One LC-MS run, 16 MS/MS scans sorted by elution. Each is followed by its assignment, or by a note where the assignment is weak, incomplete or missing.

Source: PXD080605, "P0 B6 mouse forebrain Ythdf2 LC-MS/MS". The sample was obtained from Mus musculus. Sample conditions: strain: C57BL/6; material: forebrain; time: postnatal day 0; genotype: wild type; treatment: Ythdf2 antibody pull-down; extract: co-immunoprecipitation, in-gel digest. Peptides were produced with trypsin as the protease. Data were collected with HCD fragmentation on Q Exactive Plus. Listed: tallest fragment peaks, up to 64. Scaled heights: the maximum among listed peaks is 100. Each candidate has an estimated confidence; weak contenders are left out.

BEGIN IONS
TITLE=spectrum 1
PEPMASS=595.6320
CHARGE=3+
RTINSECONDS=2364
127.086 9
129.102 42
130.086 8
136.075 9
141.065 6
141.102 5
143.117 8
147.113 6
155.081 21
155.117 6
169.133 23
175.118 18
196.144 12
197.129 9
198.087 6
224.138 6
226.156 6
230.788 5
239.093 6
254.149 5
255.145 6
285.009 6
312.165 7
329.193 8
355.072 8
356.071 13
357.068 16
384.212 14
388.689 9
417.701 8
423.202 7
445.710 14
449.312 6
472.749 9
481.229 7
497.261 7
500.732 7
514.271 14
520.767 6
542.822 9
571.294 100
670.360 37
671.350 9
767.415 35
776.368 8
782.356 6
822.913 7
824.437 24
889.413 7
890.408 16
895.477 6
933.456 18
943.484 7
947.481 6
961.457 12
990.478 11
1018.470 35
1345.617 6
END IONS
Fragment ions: y1 (175.118); y3 (329.193); y5 (514.271); y6 (571.294); y7 (670.360); y8 (767.415); y8++ (384.212); y9 (824.437); y10 (895.477); b6 (776.368); b6++ (388.689); b8 (890.408); b8++ (445.710); b9 (961.457); b9++ (481.229); b10 (1018.470); y2-NH3 (255.145); y3-NH3 (312.165); b10-H2O++ (500.732); a9 (933.456); a10 (990.478); internal GP-CO (127.086); internal GP (155.081); internal PV-CO (169.133); internal PV (197.129); internal GPV (254.149)
Ranked matches: {"[Carbamidomethyl]-TERFGQGGAGPVGGQGPR": 0.60, "TE[Carbamidomethyl]RFGQGGAGPVGGQGPR": 0.10, "something else": 0.30}
These differ only in where the modification sits.

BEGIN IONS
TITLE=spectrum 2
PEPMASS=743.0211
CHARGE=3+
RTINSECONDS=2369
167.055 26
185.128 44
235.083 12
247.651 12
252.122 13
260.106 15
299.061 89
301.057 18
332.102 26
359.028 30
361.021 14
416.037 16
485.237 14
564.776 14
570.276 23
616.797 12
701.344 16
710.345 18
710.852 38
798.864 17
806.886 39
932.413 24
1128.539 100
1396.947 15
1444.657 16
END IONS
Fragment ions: y8 (932.413); y10 (1128.539); y10++ (564.776); y13 (1444.657); y15++ (806.886); b2 (185.128); internal C[Carbamidomethyl]GN (332.102); internal PATSQ (485.237)
Ranked matches: {"LAVC[Carbamidomethyl]GNPATSQPVTSSNH[Carbamidomethyl]SSR": 0.35, "something else": 0.65}

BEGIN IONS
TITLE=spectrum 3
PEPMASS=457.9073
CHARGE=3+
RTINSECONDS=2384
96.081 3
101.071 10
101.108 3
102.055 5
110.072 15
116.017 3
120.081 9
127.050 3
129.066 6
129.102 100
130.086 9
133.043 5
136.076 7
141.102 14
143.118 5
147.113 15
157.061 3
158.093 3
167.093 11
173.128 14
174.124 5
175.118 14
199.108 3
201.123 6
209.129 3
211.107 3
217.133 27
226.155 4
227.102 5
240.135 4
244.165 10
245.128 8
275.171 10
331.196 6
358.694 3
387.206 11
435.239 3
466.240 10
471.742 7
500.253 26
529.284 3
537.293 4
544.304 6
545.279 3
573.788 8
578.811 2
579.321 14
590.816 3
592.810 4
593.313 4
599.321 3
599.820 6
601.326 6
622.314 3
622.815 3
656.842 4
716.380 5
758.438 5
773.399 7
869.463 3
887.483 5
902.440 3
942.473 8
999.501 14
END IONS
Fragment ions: y1 (175.118); y3 (466.240); y4 (579.321); y5 (773.399); y5++ (387.206); y6 (902.440); y7 (999.501); y7++ (500.253); y8++ (573.788); y9++ (622.314); b2 (226.155); b5 (599.321); y1-NH3 (158.093); b2-NH3 (209.129); a1 (101.108); imm(Q) (101.071); imm(E) (102.055); imm(H) (110.072); imm(F) (120.081); imm(Y) (136.076); y9++ isotope (622.815)
Ranked matches: {"KPFPEH[Carbamidomethyl]LYQR": 0.35, "something else": 0.65}

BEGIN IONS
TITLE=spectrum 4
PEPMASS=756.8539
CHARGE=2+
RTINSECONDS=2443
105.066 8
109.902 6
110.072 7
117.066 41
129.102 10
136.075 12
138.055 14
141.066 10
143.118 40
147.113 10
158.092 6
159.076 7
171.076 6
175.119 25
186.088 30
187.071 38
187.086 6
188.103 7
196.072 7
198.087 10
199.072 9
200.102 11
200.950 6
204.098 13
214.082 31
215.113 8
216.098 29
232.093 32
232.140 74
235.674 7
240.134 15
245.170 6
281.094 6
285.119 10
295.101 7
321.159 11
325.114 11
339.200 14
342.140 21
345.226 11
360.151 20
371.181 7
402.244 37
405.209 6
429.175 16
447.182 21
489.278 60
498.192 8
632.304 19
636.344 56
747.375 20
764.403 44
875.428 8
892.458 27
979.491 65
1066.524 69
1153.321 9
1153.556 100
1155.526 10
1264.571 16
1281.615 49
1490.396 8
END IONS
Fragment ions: y1 (175.119); y2 (232.140); y3 (345.226); y4 (402.244); y5 (489.278); y6 (636.344); y7 (764.403); y8 (892.458); y9 (979.491); y10 (1066.524); y11 (1153.556); y12 (1281.615); b2 (232.093); b3 (360.151); b4 (447.182); y1-NH3 (158.092); y2-NH3 (215.113); y7-NH3 (747.375); y8-NH3 (875.428); y12-H2O++ (632.304); b2-H2O (214.082); b3-H2O (342.140); b4-H2O (429.175); a1 (117.066); a2 (204.098); internal SQ-CO (188.103); internal SQ-H2O (198.087); internal SQ (216.098)
Ranked matches: {"[Carbamidomethyl]-SSQSSSQQFSGIGR": 0.70, "something else": 0.30}

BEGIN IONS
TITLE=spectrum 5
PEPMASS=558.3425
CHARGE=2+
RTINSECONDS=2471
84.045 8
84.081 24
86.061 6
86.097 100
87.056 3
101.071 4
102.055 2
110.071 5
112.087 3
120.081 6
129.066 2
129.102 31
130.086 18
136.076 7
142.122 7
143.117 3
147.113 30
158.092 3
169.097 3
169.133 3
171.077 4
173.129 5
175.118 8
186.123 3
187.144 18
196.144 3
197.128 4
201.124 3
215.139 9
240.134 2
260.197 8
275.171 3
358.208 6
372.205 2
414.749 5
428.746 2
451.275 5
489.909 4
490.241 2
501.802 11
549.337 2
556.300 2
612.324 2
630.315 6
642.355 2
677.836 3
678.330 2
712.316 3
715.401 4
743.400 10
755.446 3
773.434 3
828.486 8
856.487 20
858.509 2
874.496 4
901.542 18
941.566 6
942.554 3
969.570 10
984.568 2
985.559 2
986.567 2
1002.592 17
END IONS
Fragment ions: y1 (147.113); y2 (260.197); y7 (901.542); y7++ (451.275); y8 (1002.592); y8++ (501.802); b2 (215.139); b5 (630.315); b6 (743.400); b6++ (372.205); b7 (856.487); b7++ (428.746); b8 (969.570); y1-H2O (129.102); y1-NH3 (130.086); y8-NH3 (985.559); b2-H2O (197.128); a2 (187.144); a7 (828.486); prec-H2O++ (549.337); imm(K-NH3) (84.081); imm(L/I) (86.097); imm(R-NH3) (112.087); y8-NH3 isotope (986.567)
Ranked matches: {"ITSD[Carbamidomethyl]RLLIK": 0.70, "something else": 0.30}

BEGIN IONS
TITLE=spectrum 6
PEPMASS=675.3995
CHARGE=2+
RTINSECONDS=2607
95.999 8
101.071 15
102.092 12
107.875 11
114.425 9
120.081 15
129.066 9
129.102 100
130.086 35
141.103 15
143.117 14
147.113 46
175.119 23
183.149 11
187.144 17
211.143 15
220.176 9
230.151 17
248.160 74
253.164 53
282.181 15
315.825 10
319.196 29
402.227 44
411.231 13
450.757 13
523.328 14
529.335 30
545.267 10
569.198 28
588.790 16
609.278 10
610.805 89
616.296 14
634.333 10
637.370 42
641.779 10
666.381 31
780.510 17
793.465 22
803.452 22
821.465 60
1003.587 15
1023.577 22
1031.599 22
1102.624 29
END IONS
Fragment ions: y1 (147.113); y2 (248.160); y3 (319.196); y5 (529.335); y10 (1023.577); b4 (523.328); b5 (637.370); b7 (821.465); b7++ (411.231); b9 (1031.599); b10 (1102.624); y1-H2O (129.102); y1-NH3 (130.086); y2-H2O (230.151); b7-H2O (803.452); b7-H2O++ (402.227); b8-H2O++ (450.757); a1 (143.117); a7 (793.465); prec-H2O++ (666.381); internal PL-CO (183.149); internal PL (211.143); internal PLA (282.181)
Ranked matches: {"[Carbamidomethyl]-LRPVNPSPLATK": 0.55, "something else": 0.45}

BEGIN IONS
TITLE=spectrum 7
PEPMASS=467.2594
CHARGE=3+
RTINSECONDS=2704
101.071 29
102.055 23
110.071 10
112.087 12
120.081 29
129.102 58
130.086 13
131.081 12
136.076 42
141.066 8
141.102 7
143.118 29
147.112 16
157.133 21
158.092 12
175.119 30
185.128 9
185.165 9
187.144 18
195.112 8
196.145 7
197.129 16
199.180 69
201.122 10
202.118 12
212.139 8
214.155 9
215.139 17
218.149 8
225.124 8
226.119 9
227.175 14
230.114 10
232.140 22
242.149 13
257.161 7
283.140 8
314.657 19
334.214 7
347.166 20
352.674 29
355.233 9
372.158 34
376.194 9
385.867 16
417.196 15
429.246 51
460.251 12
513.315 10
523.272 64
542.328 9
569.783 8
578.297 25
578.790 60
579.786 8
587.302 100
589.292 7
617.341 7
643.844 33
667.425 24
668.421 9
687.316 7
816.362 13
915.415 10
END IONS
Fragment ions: y1 (175.119); y2 (232.140); y4 (376.194); y6++ (352.674); y7++ (417.196); y9++ (523.272); y10++ (587.302); y11++ (643.844); b2 (227.175); b3 (355.233); y1-NH3 (158.092); y6-NH3 (687.316); y7-NH3 (816.362); y10-H2O++ (578.297); y10-NH3++ (578.790); a2 (199.180); internal LQ-CO (214.155); internal LQ (242.149); imm(Q) (101.071); imm(E) (102.055); imm(R-NH3) (112.087)
Ranked matches: {"LLQLVED[Carbamidomethyl]RGSGR": 0.70, "something else": 0.30}

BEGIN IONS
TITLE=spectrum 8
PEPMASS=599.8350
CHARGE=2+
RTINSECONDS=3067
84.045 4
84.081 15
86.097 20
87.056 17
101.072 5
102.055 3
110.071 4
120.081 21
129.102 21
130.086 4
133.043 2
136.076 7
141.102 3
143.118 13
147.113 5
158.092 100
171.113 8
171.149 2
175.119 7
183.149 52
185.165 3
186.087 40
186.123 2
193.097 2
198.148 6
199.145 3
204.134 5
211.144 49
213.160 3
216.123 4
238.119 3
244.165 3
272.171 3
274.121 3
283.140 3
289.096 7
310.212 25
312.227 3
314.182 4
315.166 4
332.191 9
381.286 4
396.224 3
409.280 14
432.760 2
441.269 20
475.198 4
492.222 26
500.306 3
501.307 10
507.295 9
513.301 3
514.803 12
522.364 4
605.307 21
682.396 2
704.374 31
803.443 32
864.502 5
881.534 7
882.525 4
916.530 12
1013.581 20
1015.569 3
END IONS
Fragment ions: y1 (147.113); y2 (204.134); y3 (332.191); y4 (492.222); y5 (605.307); y6 (704.374); y7 (803.443); y8 (916.530); y9 (1013.581); y9++ (507.295); b2 (186.087); b3 (283.140); b4 (396.224); y1-H2O (129.102); y1-NH3 (130.086); y2-H2O (186.123); y3-H2O (314.182); y3-NH3 (315.166); y4-NH3 (475.198); a1 (87.056); a2 (158.092); internal VV-CO (171.149); internal PL-CO (183.149); internal LV-CO (185.165); internal VV (199.145); internal PL (211.144); internal LV (213.160); internal IC[Carbamidomethyl] (274.121); internal C[Carbamidomethyl]Q (289.096); internal PLV (310.212); internal LVV (312.227); internal PLVV (409.280); internal PLVVI (522.364); internal PLVVIC[Carbamidomethyl] (682.396); imm(Q-NH3) (84.045); imm(K-NH3) (84.081); imm(L/I) (86.097); imm(Q) (101.072); imm(C(cam)) (133.043)
Ranked matches: {"[Carbamidomethyl]-GAPLVVIC[Carbamidomethyl]QGK": 0.70, "something else": 0.30}

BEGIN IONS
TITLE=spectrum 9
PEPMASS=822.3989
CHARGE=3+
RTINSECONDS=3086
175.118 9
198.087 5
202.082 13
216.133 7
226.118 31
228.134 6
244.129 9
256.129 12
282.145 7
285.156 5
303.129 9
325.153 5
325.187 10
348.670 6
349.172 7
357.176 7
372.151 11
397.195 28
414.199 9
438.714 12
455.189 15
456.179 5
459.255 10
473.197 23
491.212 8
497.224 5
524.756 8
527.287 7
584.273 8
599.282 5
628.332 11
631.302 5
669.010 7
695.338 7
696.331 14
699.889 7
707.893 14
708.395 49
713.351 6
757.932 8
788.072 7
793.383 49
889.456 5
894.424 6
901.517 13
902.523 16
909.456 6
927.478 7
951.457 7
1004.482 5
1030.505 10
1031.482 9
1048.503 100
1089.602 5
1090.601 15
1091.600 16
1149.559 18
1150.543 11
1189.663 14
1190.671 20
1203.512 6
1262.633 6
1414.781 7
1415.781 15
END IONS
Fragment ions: y1 (175.118); y5 (599.282); y6 (696.331); y6++ (348.670); y7 (793.383); y7++ (397.195); y8 (894.424); y9 (951.457); y10 (1048.503); y10++ (524.756); y11 (1149.559); y12 (1262.633); b2 (202.082); b3 (303.129); b5 (491.212); y8-H2O++ (438.714); y10-H2O (1030.505); b4-H2O (372.151); b5-H2O (473.197); internal TPG (256.129); internal PPS (282.145); internal TTPG (357.176); internal PGSTA (414.199)
Ranked matches: {"[Carbamidomethyl]-SGTSTPTTPGSTAITPGTPPSYSSR": 0.70, "something else": 0.30}

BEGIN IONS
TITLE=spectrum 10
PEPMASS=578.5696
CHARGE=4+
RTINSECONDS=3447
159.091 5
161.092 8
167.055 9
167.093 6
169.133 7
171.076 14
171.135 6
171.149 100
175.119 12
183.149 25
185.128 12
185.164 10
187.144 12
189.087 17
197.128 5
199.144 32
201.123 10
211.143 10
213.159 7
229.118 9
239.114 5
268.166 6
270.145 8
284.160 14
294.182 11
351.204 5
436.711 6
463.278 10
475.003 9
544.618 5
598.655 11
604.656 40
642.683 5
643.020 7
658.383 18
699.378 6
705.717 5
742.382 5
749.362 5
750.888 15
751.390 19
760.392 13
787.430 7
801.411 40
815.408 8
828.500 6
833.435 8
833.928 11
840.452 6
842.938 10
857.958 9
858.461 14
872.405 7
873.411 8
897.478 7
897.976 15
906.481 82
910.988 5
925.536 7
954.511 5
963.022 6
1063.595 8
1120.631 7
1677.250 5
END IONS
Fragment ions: y2 (294.182); y8 (1063.595); y11++ (750.888); y12++ (801.411); y13++ (857.958); y14++ (906.481); y14+++ (604.656); y15++ (963.022); b2 (199.144); y14-H2O++ (897.478); y15-NH3++ (954.511); b3-H2O (268.166); a2 (171.149); internal ST-CO (161.092); internal ST-H2O (171.076); internal LP-CO (183.149); internal ST (189.087); internal LP (211.143); imm(W) (159.091); y11++ isotope (751.390); y13++ isotope (858.461)
Ranked matches: {"VVSTLPITH[Carbamidomethyl]QDWLRGKEFK": 0.15, "VVSTLPITHQDWLRGKE[Carbamidomethyl]FK": 0.10, "VVSTLPITHQD[Carbamidomethyl]WLRGKEFK": 0.05, "something else": 0.70}
These differ only in where the modification sits.

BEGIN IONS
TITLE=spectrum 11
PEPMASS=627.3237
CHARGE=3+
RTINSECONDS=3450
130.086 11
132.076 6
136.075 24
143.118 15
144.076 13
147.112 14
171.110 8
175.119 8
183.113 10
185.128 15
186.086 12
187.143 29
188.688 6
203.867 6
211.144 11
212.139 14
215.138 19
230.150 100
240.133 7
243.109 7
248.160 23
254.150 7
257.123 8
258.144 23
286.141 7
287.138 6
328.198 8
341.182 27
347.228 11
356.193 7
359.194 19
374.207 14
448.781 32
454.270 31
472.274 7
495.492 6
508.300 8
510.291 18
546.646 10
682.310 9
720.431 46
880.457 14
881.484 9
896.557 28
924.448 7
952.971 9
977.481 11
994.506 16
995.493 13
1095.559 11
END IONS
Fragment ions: y1 (147.112); y2 (248.160); y3 (347.228); y4 (510.291); y6 (720.431); y7 (880.457); y8 (994.506); b2 (258.144); b3 (359.194); b4 (472.274); y1-NH3 (130.086); y8-NH3 (977.481); b2-H2O (240.133); b3-H2O (341.182); b4-H2O (454.270); a2 (230.150); internal IA (185.128); internal AN (186.086); internal IT-CO (187.143); internal PL (211.144); internal IT (215.138); internal NQ (243.109); internal PLY (374.207); imm(Y) (136.075)
Ranked matches: {"[Carbamidomethyl]-SITIANQTNC[Carbamidomethyl]PLYVTK": 0.75, "something else": 0.25}

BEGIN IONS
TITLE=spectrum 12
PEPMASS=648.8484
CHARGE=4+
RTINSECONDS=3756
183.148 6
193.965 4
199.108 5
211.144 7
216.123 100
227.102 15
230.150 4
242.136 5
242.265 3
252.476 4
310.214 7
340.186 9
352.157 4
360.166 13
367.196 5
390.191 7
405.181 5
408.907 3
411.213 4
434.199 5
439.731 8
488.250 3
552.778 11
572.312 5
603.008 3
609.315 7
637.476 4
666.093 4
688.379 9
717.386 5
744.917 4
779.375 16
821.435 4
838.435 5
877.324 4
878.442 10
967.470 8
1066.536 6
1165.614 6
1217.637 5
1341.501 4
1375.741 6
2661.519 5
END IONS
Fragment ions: y3 (367.196); y7 (838.435); y8 (967.470); y9 (1066.536); y10 (1165.614); y12 (1375.741); y12++ (688.379); y13++ (744.917); y15+++ (572.312); b6 (779.375); b6++ (390.191); b7 (878.442); b7++ (439.731); b8++ (488.250); b9++ (552.778); b10 (1217.637); b10++ (609.315); internal PLV (310.214); internal PEL (340.186)
Ranked matches: {"GH[Carbamidomethyl]RIEEVPELPLVVEDKVEGYK": 0.10, "[Carbamidomethyl]-GHRIEEVPELPLVVEDKVEGYK": 0.10, "GHRIEE[Carbamidomethyl]VPELPLVVEDKVEGYK": 0.10, "GHRIE[Carbamidomethyl]EVPELPLVVEDKVEGYK": 0.05, "something else": 0.65}
These differ only in where the modification sits.

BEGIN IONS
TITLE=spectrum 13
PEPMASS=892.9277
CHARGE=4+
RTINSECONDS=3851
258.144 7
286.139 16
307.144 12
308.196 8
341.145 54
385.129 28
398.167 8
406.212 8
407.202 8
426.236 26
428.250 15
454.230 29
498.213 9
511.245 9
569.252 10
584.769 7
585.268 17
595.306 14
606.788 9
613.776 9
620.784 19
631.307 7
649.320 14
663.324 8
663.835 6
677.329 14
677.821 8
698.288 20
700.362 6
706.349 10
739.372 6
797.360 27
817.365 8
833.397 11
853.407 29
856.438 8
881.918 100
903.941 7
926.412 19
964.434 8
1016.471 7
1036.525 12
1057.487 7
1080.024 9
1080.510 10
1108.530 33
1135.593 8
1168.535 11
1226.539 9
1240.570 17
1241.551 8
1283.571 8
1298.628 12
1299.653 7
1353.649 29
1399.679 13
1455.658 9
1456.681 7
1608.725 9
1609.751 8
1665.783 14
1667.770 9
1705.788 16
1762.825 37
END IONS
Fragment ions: y2 (307.144); y3 (406.212); y5 (706.349); y9 (1168.535); y9++ (584.769); y10 (1283.571); y12 (1455.658); y14 (1665.783); y14++ (833.397); y15 (1762.825); y15++ (881.918); y19++ (1108.530); b3 (385.129); b4 (498.213); b5 (569.252); b6 (698.288); b7 (797.360); b8 (926.412); b10++ (585.268); b11 (1240.570); b11++ (620.784); b12 (1353.649); b12++ (677.329); b16++ (903.941); internal EK (258.144); internal LPP (308.196); internal PEN (341.145); internal KDAI (428.250); internal IPEN (454.230); internal PPLTAD (595.306)
Ranked matches: {"SHC[Carbamidomethyl]IAEVEKDAIPENLPPLTADFAEDKD[Carbamidomethyl]VC[Carbamidomethyl]K": 0.40, "SHC[Carbamidomethyl]IAEVEKDAIPENLPPLTADFAEDK[Carbamidomethyl]DVC[Carbamidomethyl]K": 0.20, "SHC[Carbamidomethyl]IAEVEKDAIPENLPPLTADFAE[Carbamidomethyl]DKDVC[Carbamidomethyl]K": 0.05, "SHC[Carbamidomethyl]IAEVEKDAIPENLPPLTADFAED[Carbamidomethyl]KDVC[Carbamidomethyl]K": 0.05, "something else": 0.30}
These differ only in where the modification sits.

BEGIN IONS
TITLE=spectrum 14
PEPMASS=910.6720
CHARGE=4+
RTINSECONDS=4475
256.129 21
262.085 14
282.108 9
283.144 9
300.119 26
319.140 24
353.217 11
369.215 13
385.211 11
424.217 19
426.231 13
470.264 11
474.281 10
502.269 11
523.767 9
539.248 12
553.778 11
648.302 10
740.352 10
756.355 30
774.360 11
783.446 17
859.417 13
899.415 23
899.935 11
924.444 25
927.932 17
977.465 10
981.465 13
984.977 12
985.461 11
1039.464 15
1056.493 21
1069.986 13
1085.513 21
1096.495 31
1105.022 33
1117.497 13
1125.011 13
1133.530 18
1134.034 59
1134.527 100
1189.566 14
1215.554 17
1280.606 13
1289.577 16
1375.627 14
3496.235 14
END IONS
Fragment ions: y3 (424.217); y4 (539.248); y9 (1096.495); y15++ (927.932); y18++ (1085.513); y19++ (1134.034); y19+++ (756.355); y20++ (1215.554); b6 (648.302); y19-H2O++ (1125.011); b3-H2O (256.129); b4-H2O (369.215); b5-H2O (470.264); internal PSD-H2O (282.108); internal PSD (300.119); internal NGF (319.140); y19++ isotope (1134.527)
Ranked matches: {"SVSLTC[Carbamidomethyl]MINGFYPSDISVEWEKNGK[Carboxymethyl]AEDNYK": 0.20, "SVSLTC[Carbamidomethyl]MINGFYPSDISVEWEK[Carboxymethyl]NGKAEDNYK": 0.10, "something else": 0.70}
These differ only in where the modification sits.

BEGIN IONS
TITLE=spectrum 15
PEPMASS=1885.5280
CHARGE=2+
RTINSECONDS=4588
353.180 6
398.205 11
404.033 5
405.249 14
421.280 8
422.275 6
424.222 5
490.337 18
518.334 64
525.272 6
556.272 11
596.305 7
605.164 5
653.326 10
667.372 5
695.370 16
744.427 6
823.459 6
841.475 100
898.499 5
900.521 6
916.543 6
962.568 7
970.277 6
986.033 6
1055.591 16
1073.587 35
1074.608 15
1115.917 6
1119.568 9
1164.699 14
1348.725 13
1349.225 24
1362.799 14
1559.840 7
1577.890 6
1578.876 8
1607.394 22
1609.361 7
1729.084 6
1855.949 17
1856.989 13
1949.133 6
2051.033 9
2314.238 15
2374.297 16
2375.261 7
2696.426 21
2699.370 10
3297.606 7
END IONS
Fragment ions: y8 (744.427); y9 (841.475); y12 (1164.699); y14 (1362.799); y17 (1577.890); y25 (2314.238); y29 (2696.426); y29++ (1348.725); y34++ (1607.394); b6 (556.272); b7 (653.326); b11 (1073.587); y9-H2O (823.459); b11-H2O (1055.591); internal TPGP (353.180); internal PATQ (398.205); internal PPPL (405.249); internal PPLL (421.280); internal TQPP (424.222); internal PPPLL (518.334); y29++ isotope (1349.225)
Ranked matches: {"ASPATQPPPLLPPSTPGPDATVVGSAPTPLLPPSATAAVK selected as M+1": 0.60, "something else": 0.40}

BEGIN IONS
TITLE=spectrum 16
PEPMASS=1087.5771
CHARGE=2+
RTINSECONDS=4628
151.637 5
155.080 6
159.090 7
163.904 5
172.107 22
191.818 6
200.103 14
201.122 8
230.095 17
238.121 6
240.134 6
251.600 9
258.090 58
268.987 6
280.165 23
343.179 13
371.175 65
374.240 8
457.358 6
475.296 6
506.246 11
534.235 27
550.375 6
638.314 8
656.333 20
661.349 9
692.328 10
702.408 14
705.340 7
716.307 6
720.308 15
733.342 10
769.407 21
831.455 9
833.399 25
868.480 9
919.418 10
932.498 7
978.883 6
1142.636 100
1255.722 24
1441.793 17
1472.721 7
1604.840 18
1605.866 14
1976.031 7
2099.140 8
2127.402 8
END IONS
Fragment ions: y3 (374.240); y6 (702.408); y7 (831.455); y8 (932.498); y10 (1142.636); y11 (1255.722); y12 (1441.793); y13 (1604.840); b2 (200.103); b6 (733.342); b7 (919.418); b12 (1472.721); a2 (172.107); a6 (705.340); internal PC[Carbamidomethyl]I (371.175); internal PC[Carbamidomethyl]IY (534.235); internal PC[Carbamidomethyl]IYWL (833.399); imm(W) (159.090)
Ranked matches: {"[Carbamidomethyl]-AAPC[Carbamidomethyl]IYWLPLTESQIVQK": 0.30, "something else": 0.70}